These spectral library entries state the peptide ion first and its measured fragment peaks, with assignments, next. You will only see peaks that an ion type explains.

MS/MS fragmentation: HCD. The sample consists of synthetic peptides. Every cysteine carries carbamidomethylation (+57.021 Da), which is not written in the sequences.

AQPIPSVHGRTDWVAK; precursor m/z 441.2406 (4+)
-----
129.103 : 5 "y1-H2O"
147.113 : 3 "y1"
172.109 : 1 "a2"
183.077 : 10 "b2-NH3"
183.149 : 27 "internal PI-CO"
200.103 : 15 "b2"
201.125 : 1 "y2-NH3"
211.144 : 12 "internal PI"
218.150 : 1 "y2"
391.468 : 4 "y14⁴⁺"
391.720 : 4 "y14⁴⁺ iso1"
419.230 : 2 "y11³⁺"
436.985 : 2 "p-NH3⁴⁺"
451.574 : 17 "y12³⁺"
503.294 : 2 "y4"
521.622 : 10 "y14³⁺"
522.296 : 3 "b10²⁺"
628.323 : 2 "y11²⁺"
667.854 : 2 "y12-H2O²⁺"
668.345 : 3 "y12-NH3²⁺"
676.857 : 100 "y12²⁺"
733.398 : 2 "y13²⁺"
-----
Assignment confidence: 0.99

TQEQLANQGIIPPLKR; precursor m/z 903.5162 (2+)
-----
175.119 : 8 "y1"
230.114 : 8 "b2"
258.108 : 2 "internal QE"
303.214 : 3 "y2"
359.156 : 5 "b3"
436.292 : 3 "internal PPLK"
487.215 : 7 "b4"
513.352 : 6 "y4"
572.304 : 2 "a5"
582.289 : 2 "b5-H2O"
593.377 : 3 "y5-NH3"
600.299 : 6 "b5"
610.404 : 100 "y5"
653.323 : 3 "b6-H2O"
654.316 : 2 "b6-NH3"
660.412 : 2 "y12²⁺"
671.337 : 6 "b6"
715.929 : 2 "y13-NH3²⁺"
723.488 : 17 "y6"
757.390 : 2 "a7"
767.371 : 2 "b7-H2O"
768.355 : 3 "b7-NH3"
785.380 : 3 "b7"
788.963 : 9 "y14²⁺"
836.571 : 3 "y7"
852.992 : 2 "y15²⁺"
893.594 : 19 "y8"
894.508 : 4 "p-H2O²⁺"
895.008 : 18 "p-NH3²⁺"
896.411 : 4 "b8-NH3"
913.439 : 6 "b8"
953.433 : 3 "b9-NH3"
970.458 : 3 "b9"
1021.653 : 8 "y9"
1066.515 : 4 "b10-NH3"
1083.542 : 7 "b10"
1118.667 : 2 "y10-NH3"
1135.695 : 16 "y10"
1178.617 : 2 "b11-H2O"
1179.604 : 7 "b11-NH3"
1189.705 : 2 "y11-NH3"
1196.628 : 11 "b11"
1206.734 : 20 "y11"
1319.816 : 8 "y12"
1447.875 : 2 "y13"
1576.918 : 4 "y14"
-----
Assignment confidence: 0.99

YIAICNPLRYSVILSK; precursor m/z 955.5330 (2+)
-----
129.102 : 20 "y1-H2O"
130.086 : 10 "y1-NH3"
136.076 : 12 "immonium Y"
147.113 : 27 "y1"
216.134 : 20 "y2-H2O"
234.145 : 100 "y2"
249.160 : 35 "a2"
277.155 : 35 "b2"
347.229 : 91 "y3"
348.192 : 45 "b3"
433.281 : 6 "a4"
460.313 : 44 "y4"
461.276 : 9 "b4"
551.299 : 5 "b9²⁺"
559.383 : 8 "y5"
621.306 : 5 "b5"
632.829 : 12 "b10²⁺"
646.416 : 6 "y6"
667.340 : 52 "b11-H2O²⁺"
676.345 : 30 "b11²⁺"
716.875 : 58 "b12-H2O²⁺"
725.399 : 9 "y12²⁺"
725.883 : 32 "b12²⁺"
773.421 : 7 "b13-H2O²⁺"
781.942 : 12 "y13²⁺"
782.427 : 31 "b13²⁺"
809.477 : 7 "y7"
817.458 : 37 "y14²⁺"
838.962 : 7 "b14²⁺"
882.480 : 7 "b15²⁺"
946.529 : 31 "p-H2O²⁺"
947.032 : 47 "p-H2O²⁺ iso1"
965.580 : 5 "y8"
1101.588 : 11 "b9"
1175.721 : 16 "y10"
1264.647 : 5 "b10"
1289.760 : 11 "y11"
1333.668 : 5 "b11-H2O"
1351.680 : 11 "b11"
1422.760 : 8 "a12"
1449.785 : 20 "y12"
1450.757 : 56 "b12"
1535.838 : 7 "a13"
1563.838 : 59 "b13"
1633.905 : 9 "y14"
1648.915 : 7 "a14"
1676.922 : 37 "b14"
1763.958 : 10 "b15"
-----
Assignment confidence: 0.99